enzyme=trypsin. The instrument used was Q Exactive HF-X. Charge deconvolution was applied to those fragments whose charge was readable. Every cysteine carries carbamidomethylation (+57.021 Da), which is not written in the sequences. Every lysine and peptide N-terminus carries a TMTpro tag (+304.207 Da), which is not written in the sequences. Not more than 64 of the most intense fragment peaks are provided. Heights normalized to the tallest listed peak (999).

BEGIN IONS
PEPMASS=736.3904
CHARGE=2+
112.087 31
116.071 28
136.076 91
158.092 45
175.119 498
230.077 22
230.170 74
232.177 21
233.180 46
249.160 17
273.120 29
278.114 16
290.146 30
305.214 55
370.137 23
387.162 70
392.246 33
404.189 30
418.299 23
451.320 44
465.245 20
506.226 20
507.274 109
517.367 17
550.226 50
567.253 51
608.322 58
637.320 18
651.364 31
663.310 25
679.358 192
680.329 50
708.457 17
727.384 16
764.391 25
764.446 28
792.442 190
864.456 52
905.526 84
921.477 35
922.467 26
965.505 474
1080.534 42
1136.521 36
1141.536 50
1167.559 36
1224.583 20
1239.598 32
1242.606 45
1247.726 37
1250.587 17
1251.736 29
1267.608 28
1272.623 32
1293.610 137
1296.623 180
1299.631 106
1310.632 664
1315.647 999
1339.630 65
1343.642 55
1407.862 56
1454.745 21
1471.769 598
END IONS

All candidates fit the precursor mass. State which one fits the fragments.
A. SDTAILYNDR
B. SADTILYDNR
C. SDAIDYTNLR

A, peptide SDTAILYNDR. Totals of matched b and y ions: 13 for A, 9 for B and 5 for C.

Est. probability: 0.99
Fragment ions:
1471.77 → parent
175.12 → y1
965.51 → y8
679.36 → b4
792.44 → b5
507.27 → b2
136.08 → imm. Y
905.53 → b6
387.16 → y3-NH3
608.32 → b3
305.21 → whole tag
864.46 → y7
567.25 → y4
550.23 → y4-NH3
158.09 → y1-NH3
1080.53 → y9
392.25 → b1
651.36 → a4
112.09 → imm. R-NH3
404.19 → y3
290.15 → y2
273.12 → y2-NH3
764.45 → a5
663.31 → y5-NH3
506.23 → int. LYND
727.38 → parent-H2O++